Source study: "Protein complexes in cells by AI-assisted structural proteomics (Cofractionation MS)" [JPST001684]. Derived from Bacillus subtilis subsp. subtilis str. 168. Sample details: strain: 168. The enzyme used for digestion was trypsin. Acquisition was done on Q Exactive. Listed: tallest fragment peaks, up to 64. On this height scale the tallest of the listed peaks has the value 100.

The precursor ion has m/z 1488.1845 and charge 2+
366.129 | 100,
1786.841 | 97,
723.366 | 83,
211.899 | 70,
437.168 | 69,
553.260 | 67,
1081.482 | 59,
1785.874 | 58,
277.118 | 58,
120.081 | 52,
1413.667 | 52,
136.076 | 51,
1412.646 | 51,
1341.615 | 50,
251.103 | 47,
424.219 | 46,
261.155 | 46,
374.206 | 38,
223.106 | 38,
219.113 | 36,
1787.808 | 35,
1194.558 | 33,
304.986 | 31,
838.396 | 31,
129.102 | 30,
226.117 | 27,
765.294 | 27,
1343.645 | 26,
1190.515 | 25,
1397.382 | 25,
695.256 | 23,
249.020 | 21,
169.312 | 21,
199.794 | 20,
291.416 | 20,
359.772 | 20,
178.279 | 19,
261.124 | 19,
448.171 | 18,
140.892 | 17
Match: SYDAFESINYPYIAFINEDGIEYNK (prob. 99%)
Elemental formula: C138H191N29O45; Precursor error: -0.1 ppm; Intensity explained: 67%; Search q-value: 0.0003; Organism: Bacillus subtilis; Precursor neutral mass: 2974.354 Da; Order not shown by the fragments: S1-Y2, F5-Y10, P11-I13, N17-E18, G20-I21, N24-K25
Fragment assignments: 120.081: imm F, 129.102: y1-18, 136.076: imm Y, 219.113: AF internal, 223.106: a2, 251.103: b2, 261.124: YP internal, 261.155: y2, 277.118: FE internal, 366.129: b3, 374.206: PYI internal, 424.219: y3, 437.168: b4, 553.260: y4, 695.256: b6-18, 723.366: y6, 838.396: y7, 1081.482: y9, 1190.515: b10, 1194.558: y10, 1341.615: y11, 1412.646: y12, 1785.874: y15